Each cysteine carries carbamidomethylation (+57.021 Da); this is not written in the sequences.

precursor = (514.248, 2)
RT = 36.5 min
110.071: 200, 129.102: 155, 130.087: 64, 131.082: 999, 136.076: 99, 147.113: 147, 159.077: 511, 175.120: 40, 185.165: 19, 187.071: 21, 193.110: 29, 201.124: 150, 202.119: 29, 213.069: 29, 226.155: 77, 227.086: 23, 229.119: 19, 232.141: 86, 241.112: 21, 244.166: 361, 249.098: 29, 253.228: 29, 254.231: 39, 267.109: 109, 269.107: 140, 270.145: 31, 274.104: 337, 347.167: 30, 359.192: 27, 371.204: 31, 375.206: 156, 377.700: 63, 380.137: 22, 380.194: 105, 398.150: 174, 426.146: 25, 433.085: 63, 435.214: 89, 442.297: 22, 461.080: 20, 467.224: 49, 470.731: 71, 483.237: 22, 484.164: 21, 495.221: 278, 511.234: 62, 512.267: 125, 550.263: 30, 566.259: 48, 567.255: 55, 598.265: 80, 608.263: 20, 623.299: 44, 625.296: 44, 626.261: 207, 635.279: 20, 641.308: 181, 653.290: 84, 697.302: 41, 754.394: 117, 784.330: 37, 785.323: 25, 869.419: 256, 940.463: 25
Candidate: SADIEHMPK
ID confidence: 0.99
Elemental formula: C43H70N12O15S; Monoisotopic mass: 1026.4804 Da; Share of listed intensity explained: 81%; Bonds covered: 8 of 8; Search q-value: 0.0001; Order not shown by the fragments: none
Fragment ions:
110.071: 200 "immonium H", 129.102: 155 "y1-H2O", 130.087: 64 "y1-NH3", 131.082: 999 "a2", 136.076: 99 "?", 147.113: 147 "y1", 159.077: 511 "b2", 175.120: 40 "?", 185.165: 19 "?", 187.071: 21 "AD internal", 193.110: 29 "?", 201.124: 150 "DI-CO internal", 202.119: 29 "?", 213.069: 29 "?", 226.155: 77 "y2-H2O", 227.086: 23 "?", 229.119: 19 "DI internal", 232.141: 86 "?", 241.112: 21 "HM-CO internal", 244.166: 361 "y2", 249.098: 29 "EH-H2O internal", 253.228: 29 "?", 254.231: 39 "?", 267.109: 109 "EH internal", 269.107: 140 "HM internal", 270.145: 31 "?", 274.104: 337 "b3", 347.167: 30 "?", 359.192: 27 "?", 371.204: 31 "?", 375.206: 156 "y3", 377.700: 63 "y6²⁺", 380.137: 22 "EHM-H2O internal", 380.194: 105 "IEH internal", 398.150: 174 "EHM internal", 426.146: 25 "?", 433.085: 63 "?", 435.214: 89 "y7²⁺", 442.297: 22 "?", 461.080: 20 "?", 467.224: 49 "?", 470.731: 71 "y8²⁺", 483.237: 22 "?", 484.164: 21 "?", 495.221: 278 "DIEH internal", 511.234: 62 "IEHM internal", 512.267: 125 "y4", 550.263: 30 "?", 566.259: 48 "?", 567.255: 55 "?", 598.265: 80 "?", 608.263: 20 "?", 623.299: 44 "y5-H2O", 625.296: 44 "a6", 626.261: 207 "?", 635.279: 20 "b6-H2O", 641.308: 181 "y5", 653.290: 84 "b6", 697.302: 41 "?", 754.394: 117 "y6", 784.330: 37 "b7", 785.323: 25 "?", 869.419: 256 "y7", 940.463: 25 "y8"

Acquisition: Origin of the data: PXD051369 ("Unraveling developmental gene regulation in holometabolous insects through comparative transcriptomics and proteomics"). Taxonomy: Bombyx mori. Experimental condition: material: whole animal; time: egg, freshly laid (white); stage: egg. Digest: trypsin. The peptide ions were fragmented by HCD; the mass spectrometer was Orbitrap Exploris 480.